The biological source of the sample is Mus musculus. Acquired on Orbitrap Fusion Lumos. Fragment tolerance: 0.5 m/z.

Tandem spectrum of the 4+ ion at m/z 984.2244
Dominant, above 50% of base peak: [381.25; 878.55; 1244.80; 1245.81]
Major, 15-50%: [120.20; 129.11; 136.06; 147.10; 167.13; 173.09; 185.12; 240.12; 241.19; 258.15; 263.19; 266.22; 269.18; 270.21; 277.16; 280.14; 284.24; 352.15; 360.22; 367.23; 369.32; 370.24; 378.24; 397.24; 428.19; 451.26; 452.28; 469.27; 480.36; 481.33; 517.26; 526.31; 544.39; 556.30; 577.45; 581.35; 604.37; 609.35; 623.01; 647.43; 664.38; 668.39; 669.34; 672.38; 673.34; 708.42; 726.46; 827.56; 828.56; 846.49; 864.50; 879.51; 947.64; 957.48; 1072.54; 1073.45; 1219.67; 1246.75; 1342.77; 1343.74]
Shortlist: unassigned
Precursor neutral mass: 3932.868 Da